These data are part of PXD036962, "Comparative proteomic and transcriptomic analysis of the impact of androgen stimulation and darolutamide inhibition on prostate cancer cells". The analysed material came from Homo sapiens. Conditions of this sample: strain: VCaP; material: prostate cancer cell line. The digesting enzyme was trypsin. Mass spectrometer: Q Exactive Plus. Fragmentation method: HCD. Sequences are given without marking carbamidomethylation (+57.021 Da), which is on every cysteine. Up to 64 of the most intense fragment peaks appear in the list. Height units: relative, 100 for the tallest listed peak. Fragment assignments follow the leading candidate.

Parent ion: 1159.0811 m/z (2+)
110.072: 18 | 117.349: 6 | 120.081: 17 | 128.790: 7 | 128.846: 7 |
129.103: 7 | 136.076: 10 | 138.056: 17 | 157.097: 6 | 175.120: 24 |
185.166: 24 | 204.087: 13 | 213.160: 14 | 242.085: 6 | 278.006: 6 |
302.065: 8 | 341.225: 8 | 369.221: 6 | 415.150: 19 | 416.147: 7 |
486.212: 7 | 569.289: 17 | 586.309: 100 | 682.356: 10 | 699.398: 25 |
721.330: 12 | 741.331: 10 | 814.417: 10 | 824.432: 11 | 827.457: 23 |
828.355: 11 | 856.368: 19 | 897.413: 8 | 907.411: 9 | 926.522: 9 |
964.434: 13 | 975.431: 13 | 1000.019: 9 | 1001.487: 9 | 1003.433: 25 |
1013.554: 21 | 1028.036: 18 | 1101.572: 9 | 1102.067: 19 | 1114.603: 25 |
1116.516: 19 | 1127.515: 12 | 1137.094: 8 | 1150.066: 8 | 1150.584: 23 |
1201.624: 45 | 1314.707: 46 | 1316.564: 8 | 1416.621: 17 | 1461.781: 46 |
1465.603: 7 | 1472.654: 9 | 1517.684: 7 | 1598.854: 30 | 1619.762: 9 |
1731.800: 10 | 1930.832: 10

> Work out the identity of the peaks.
y1: 175.120
y4: 586.309
y5: 699.398
y6: 827.457
y7: 926.522
y8: 1013.554
y9: 1114.603
y10: 1201.624
y11: 1314.707
y12: 1461.781
y13: 1598.854
y18++: 1028.036
y19++: 1101.572
b8: 856.368
b9: 1003.433
b10: 1116.516
y4-NH3: 569.289
y5-NH3: 682.356
a9: 975.431
prec-H2O++: 1150.066
imm H: 110.072
imm F: 120.081
y19++ isotope: 1102.067

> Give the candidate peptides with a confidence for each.
  DFGPSSQHFLSTSVQLPWQR - fairly high

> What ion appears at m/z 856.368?
The identity of the m/z 856.368 peak is b8: the first 8 residues (DFGPSSQH), charge 1+.

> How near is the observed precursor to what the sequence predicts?
Computed m/z 1159.0716, giving +8.2 ppm error.

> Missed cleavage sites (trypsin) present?
Count: 0.